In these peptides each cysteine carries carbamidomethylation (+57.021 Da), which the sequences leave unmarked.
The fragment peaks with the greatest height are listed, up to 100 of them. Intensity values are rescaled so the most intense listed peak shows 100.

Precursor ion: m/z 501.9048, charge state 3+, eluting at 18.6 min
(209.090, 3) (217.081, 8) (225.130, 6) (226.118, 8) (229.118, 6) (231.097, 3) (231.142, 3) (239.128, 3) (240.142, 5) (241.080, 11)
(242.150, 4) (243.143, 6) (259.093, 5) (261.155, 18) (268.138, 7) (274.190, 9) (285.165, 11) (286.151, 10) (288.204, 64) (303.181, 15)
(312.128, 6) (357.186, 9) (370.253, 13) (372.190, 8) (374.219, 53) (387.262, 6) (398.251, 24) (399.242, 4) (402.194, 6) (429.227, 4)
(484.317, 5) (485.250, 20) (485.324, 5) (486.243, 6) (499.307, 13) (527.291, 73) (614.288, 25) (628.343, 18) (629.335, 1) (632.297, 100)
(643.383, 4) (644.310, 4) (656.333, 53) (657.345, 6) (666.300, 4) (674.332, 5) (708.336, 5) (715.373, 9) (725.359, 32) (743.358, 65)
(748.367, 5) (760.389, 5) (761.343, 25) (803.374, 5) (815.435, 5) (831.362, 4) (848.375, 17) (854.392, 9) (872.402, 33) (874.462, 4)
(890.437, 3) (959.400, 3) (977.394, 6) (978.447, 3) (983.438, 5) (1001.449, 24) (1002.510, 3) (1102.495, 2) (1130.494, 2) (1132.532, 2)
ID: RQLEESEEEAQR [0.99]
Mods: none
Elemental formula: C59H98N20O26
Order not shown by the fragments: R1-Q2, Q11-R12
Assignments: 632.297 -> y5+, 527.291 -> b4+, 743.358 -> b6+, 374.219 -> y3+, 656.333 -> b5+, 872.402 -> b7+, 725.359 -> b6-H2O+, 614.288 -> y5-H2O+, 761.343 -> y6+, 398.251 -> b3+, 1001.449 -> b8+, 485.250 -> y4-H2O+, 628.343 -> a5+, 848.375 -> y7+, 303.181 -> y2+, 370.253 -> a3+, 285.165 -> b2+, 241.080 -> internal EE-H2O, 286.151 -> y2-NH3+, 715.373 -> a6+, 357.186 -> y3-NH3+, 854.392 -> b7-H2O+, 217.081 -> internal ES, 372.190 -> b6++, 268.138 -> b2-NH3+, 983.438 -> b8-H2O+, 259.093 -> internal EE, 242.150 -> internal QL, 831.362 -> y7-NH3+, 959.400 -> y8-H2O+, 231.097 -> internal EE-CO, 1102.495 -> a9+, 1130.494 -> b9+

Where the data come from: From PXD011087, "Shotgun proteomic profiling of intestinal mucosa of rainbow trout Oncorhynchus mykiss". Sample origin: Oncorhynchus mykiss. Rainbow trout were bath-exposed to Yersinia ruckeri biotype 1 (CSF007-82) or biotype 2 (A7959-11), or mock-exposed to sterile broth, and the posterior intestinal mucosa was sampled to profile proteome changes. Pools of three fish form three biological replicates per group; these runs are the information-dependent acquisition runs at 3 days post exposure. Sample details: material: posterior intestinal mucosa; treatment: Yersinia ruckeri biotype 2 (A7959-11) bath exposure; time: 3 days post exposure; extract: FASP tryptic digest. Proteins were cut into peptides with trypsin. The instrument was TripleTOF 5600.